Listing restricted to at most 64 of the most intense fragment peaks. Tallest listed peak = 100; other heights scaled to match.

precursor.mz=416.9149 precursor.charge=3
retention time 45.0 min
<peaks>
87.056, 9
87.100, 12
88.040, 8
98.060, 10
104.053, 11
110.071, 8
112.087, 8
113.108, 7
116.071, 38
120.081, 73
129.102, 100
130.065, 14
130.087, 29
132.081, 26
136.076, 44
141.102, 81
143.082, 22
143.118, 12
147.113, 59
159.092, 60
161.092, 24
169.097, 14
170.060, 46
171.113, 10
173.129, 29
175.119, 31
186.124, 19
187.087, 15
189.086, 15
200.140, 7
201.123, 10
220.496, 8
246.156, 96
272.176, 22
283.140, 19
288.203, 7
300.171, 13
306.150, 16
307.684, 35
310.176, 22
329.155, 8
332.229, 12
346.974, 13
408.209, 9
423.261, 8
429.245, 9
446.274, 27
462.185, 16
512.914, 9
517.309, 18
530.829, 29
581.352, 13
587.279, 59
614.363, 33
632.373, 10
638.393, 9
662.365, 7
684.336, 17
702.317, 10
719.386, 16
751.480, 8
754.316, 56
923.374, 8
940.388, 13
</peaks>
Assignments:
- 147.11: y1
- 310.18: y2
- 423.26: y3
- 530.83: y9++
- 581.35: y10++
- 189.09: b2
- 129.10: y1-H2O
- 130.09: y1-NH3
- 161.09: a2
- 112.09: imm R-NH3
- 136.08: imm Y
Plausible peptides:
#1 STLRAPSLLYK (confidence 99%)
Mods: none
Chemical formula: C57H97N15O16
Theoretical neutral mass: 1247.7238 Da
Precursor mass error: -0.7 ppm
Share of listed intensity explained: 23%
Backbone bonds with an ion: 5 of 10
Protein: Isoform 2 of Activating signal cointegrator 1 complex subunit 1 (ASCC1, Q8N9N2-2)
Location: 61-71
Protein's organism: Homo sapiens
Neutral mass: 1247.723 Da
Residues whose order the peaks leave open: L3-L8

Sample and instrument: The material is from Homo sapiens. Sample details: strain: HEK293; material: cell lysate; extract: GFP-Trap affinity pull-down. Digested with trypsin. Instrument and fragmentation method: Q Exactive HF-X, HCD.